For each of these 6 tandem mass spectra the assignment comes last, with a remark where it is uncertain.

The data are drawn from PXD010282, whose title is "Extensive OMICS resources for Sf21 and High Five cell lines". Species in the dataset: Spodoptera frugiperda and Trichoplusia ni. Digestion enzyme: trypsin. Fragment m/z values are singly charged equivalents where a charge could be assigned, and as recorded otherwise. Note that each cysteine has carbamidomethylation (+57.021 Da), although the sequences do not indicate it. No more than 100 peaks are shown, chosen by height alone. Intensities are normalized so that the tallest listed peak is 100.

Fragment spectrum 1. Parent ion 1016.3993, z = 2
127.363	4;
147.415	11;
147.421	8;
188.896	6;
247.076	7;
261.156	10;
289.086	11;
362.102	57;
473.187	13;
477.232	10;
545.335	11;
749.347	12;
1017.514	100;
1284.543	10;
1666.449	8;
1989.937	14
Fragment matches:
m/z 261.156: y(3) +GGK
m/z 477.232: y(5) +SE
m/z 749.347: y(8) +SNA
m/z 289.086: b(2) +(ac)-MD
m/z 362.102: internal-DMD
ID: (ac)-MDMDVDGSENFSNASEGGK (60%) / something else (40%)

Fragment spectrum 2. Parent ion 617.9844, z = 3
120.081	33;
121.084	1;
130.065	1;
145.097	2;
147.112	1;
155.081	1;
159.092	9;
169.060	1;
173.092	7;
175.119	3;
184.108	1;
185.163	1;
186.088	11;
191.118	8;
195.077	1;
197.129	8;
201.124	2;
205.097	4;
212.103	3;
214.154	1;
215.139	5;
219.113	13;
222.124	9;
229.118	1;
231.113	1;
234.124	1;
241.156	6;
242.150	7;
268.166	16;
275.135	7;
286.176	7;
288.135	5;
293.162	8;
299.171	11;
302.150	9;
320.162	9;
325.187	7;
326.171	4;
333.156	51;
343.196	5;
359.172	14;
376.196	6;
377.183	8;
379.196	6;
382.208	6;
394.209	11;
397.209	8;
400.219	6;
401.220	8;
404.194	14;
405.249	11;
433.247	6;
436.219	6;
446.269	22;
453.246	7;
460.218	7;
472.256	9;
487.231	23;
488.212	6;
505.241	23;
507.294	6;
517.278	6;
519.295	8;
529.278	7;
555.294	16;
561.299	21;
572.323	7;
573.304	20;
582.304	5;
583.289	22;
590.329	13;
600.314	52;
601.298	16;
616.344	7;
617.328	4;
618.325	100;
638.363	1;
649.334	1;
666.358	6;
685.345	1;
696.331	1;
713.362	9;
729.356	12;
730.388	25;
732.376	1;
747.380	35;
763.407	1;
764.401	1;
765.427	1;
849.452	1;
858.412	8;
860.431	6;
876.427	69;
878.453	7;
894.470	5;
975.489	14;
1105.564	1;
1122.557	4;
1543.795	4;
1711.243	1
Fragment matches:
m/z 175.119: y(1) +R
m/z 446.269: y(4) +GLT
m/z 561.299: y(5) +D
m/z 747.380: y(6) +W
m/z 876.427: y(7) +E
m/z 975.489: y(8) +V
m/z 1122.557: y(9) +F
m/z 1543.795: y(13)
m/z 212.103: b(2) +NP
m/z 616.344: b(6)
m/z 730.388: b(7) +N
m/z 1105.564: b(10) +FVE
m/z 858.412: y(7)-H2O
m/z 195.077: b(2)-NH3
m/z 713.362: b(7)-NH3
m/z 860.431: b(8)-NH3
m/z 184.108: a(2)
m/z 325.187: internal-PIN
m/z 405.249: internal-PPPI
m/z 472.256: internal-PINF
m/z 519.295: internal-PPPIN
m/z 666.358: internal-PPPINF
m/z 120.081: imm F
m/z 159.092: imm W
m/z 121.084: imm F iso1
ID: NPPPPINFVEWDGLTR (99%)
Modified residues: none; Molecular formula: C86H126N22O24; From protein: rRNA adenine N(6)-methyltransferase (LOC113501944, A0A7E5WEG2); Taxon: Trichoplusia ni

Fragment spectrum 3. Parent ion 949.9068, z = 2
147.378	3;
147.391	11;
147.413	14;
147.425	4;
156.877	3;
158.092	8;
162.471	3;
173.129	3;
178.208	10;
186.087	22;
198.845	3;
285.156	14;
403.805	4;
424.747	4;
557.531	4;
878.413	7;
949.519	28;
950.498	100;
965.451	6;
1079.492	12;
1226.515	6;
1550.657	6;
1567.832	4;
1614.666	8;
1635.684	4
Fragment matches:
m/z 878.413: y(8)
m/z 965.451: y(9) +S
m/z 1079.492: y(10) +N
m/z 1226.515: y(11) +M(ox)
m/z 1614.666: y(14) +SDW
m/z 186.087: b(2) +NA
m/z 285.156: b(3) +V
m/z 1550.657: y(14)-CH4SO
m/z 158.092: a(2)
ID: NAVSDWM(ox)NSGESEETVK (90%)
Modified residues: oxidation on M7; Molecular formula: C77H119N21O33S; From protein: 28S ribosomal protein S35, mitochondrial (LOC113508990, A0A7E5X5V2); Taxon: Trichoplusia ni

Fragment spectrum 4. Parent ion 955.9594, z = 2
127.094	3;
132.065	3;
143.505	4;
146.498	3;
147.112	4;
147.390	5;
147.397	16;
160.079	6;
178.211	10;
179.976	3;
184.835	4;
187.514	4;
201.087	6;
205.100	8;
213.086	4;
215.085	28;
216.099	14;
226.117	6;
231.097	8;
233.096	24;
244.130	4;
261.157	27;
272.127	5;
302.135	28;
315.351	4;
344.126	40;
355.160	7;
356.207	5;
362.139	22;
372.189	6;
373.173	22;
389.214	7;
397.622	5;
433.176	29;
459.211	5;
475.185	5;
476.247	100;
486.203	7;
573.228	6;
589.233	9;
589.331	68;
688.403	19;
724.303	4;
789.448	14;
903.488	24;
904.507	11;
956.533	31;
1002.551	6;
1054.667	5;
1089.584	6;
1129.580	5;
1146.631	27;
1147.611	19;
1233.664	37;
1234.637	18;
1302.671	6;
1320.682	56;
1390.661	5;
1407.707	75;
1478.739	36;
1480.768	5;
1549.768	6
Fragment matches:
m/z 147.112: y(1) +K
m/z 261.157: y(2) +N
m/z 389.214: y(3) +Q
m/z 476.247: y(4) +S
m/z 589.331: y(5) +I
m/z 688.403: y(6) +V
m/z 789.448: y(7) +T
m/z 903.488: y(8) +N
m/z 1002.551: y(9) +V
m/z 1089.584: y(10) +S
m/z 1146.631: y(11) +G
m/z 1233.664: y(12) +S
m/z 1320.682: y(13) +S
m/z 1407.707: y(14) +S
m/z 1478.739: y(15) +A
m/z 1549.768: y(16) +A
m/z 233.096: b(2) +MT
m/z 362.139: b(3) +E
m/z 433.176: b(4) +A
m/z 244.130: y(2)-NH3
m/z 372.189: y(3)-NH3
m/z 1129.580: y(11)-NH3
m/z 1302.671: y(13)-H2O
m/z 1390.661: y(14)-NH3
m/z 215.085: b(2)-H2O
m/z 344.126: b(3)-H2O
m/z 486.203: b(5)-H2O
m/z 573.228: b(6)-H2O
m/z 205.100: a(2)
m/z 201.087: internal-EA
m/z 213.086: internal-TE-H2O
m/z 216.099: internal-NT
m/z 231.097: internal-TE
m/z 302.135: internal-TEA
m/z 373.173: internal-TEAA
ID: MTEAASSSGSVNTVISQNK (99%)
Modified residues: none; Molecular formula: C76H131N23O32S; From protein: Uncharacterized protein LOC113505626 isoform X1 (LOC113505626, A0A7E5WTR7); Taxon: Trichoplusia ni

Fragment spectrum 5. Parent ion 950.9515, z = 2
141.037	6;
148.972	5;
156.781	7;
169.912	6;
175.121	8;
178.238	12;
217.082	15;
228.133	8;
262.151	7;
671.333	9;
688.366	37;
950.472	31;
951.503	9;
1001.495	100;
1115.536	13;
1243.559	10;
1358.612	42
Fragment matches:
m/z 175.121: y(1) +R
m/z 262.151: y(2) +S
m/z 688.366: y(6)
m/z 1001.495: y(9) +PSE
m/z 1115.536: y(10) +N
m/z 1358.612: y(12) +DQ
m/z 217.082: b(2) +SE
m/z 671.333: y(6)-NH3
m/z 228.133: internal-IN
ID: SEINVDQNPSEPLSESR (90%)
Modified residues: none; Molecular formula: C77H125N23O33; From protein: Trithorax group protein osa (LOC113499557, A0A7E5W5B5); Taxon: Trichoplusia ni

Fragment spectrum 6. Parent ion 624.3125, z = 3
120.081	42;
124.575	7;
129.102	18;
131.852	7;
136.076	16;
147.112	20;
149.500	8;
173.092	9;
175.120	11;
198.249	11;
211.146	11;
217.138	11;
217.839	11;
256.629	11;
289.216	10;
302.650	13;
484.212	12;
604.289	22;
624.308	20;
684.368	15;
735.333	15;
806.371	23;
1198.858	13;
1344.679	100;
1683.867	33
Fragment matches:
m/z 175.120: y(1) +R
m/z 604.289: y(5)
m/z 302.650: y(5)²⁺
m/z 735.333: y(6) +M
m/z 806.371: y(7) +A
m/z 684.368: b(6)
ID: DRVELAPGQVAMPNMSR (90%)
Modified residues: none; Molecular formula: C77H131N25O25S2